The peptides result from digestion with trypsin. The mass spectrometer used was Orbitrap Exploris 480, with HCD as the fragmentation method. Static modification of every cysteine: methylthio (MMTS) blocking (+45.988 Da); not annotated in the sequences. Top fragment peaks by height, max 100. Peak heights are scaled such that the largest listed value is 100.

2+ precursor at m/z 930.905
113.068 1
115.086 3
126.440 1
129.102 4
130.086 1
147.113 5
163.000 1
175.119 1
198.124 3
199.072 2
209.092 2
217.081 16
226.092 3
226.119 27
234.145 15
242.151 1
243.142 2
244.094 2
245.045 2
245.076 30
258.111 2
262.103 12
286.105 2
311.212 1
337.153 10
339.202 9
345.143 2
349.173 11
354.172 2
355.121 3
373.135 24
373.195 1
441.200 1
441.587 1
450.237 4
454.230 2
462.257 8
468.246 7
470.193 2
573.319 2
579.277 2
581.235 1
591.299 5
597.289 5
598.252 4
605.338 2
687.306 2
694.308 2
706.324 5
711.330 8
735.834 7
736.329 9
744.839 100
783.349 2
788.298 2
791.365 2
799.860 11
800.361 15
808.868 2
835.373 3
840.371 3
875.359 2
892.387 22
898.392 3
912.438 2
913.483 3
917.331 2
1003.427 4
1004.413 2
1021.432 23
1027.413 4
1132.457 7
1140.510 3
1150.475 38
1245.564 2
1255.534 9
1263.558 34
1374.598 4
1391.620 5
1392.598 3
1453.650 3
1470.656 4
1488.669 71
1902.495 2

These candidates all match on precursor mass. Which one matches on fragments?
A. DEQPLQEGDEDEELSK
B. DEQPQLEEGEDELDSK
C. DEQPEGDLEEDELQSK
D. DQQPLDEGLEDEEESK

Candidate B.

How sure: high
Peaks accounted for:
129.102 y1-H2O
130.086 y1-NH3
147.113 y1
198.124 internal-QP-CO
217.081 a2
226.119 internal-QP
234.145 y2
242.151 internal-QL
245.076 b2
339.202 internal-PQL
345.143 a3
349.173 y3
355.121 b3-H2O
373.135 b3
462.257 y4
468.246 internal-PQLE
470.193 b4
591.299 y5
597.289 internal-PQLEE
598.252 b5
687.306 y12-H2O^2+
694.308 b6-NH3
706.324 y6
711.330 b6
735.834 y13-H2O^2+
736.329 y13-NH3^2+
744.839 y13^2+
799.860 y14-H2O^2+
800.361 y14-NH3^2+
808.868 y14^2+
835.373 y7
840.371 b7
875.359 y8-NH3
892.387 y8
1003.427 y9-H2O
1004.413 y9-NH3
1021.432 y9
1132.457 y10-H2O
1150.475 y10
1263.558 y11
1374.598 y12-NH3
1391.620 y12
1470.656 y13-H2O
1488.669 y13